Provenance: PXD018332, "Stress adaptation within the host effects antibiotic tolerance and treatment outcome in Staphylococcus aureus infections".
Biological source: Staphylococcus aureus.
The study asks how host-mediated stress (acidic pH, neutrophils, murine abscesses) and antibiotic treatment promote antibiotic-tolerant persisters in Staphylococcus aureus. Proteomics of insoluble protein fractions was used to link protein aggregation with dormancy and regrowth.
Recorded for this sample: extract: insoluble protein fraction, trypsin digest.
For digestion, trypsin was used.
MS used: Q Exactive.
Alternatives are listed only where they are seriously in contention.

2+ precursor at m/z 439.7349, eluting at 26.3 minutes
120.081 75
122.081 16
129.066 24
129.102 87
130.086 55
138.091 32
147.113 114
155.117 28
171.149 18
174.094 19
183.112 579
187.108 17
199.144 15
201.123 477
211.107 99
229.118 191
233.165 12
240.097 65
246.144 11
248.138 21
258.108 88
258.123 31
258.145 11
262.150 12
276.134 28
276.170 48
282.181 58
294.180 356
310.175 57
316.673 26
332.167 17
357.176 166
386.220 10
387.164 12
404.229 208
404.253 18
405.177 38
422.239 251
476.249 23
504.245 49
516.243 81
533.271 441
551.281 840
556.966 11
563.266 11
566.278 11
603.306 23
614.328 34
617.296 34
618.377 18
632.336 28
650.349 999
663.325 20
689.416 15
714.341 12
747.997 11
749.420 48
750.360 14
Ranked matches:
* EVVEQFK (0.99)
Calculated mass: 877.4545 Da; Precursor error: +0.8 ppm; Share of listed intensity explained: 80%; Bonds covered: 6 of 6; Neutral mass: 877.455 Da
Marked peaks: 147.113 [y1]; 294.180 [y2]; 422.239 [y3]; 551.281 [y4]; 650.349 [y5]; 749.420 [y6]; 229.118 [b2]; 129.102 [y1-H2O]; 130.086 [y1-NH3]; 276.170 [y2-H2O]; 404.229 [y3-H2O]; 533.271 [y4-H2O]; 632.336 [y5-H2O]; 316.673 [y5-H2O++]; 211.107 [b2-H2O]; 310.175 [b3-H2O]; 714.341 [b6-H2O]; 201.123 [a2]; 171.149 [internal VV-CO]; 199.144 [internal VV]; 240.097 [internal EQ-H2O]; 248.138 [internal QF-CO]; 258.108 [internal EQ]; 276.134 [internal QF]; 357.176 [internal VEQ]; 387.164 [internal EQF-H2O]; 405.177 [internal EQF]; 504.245 [internal VEQF]; 120.081 [imm. F]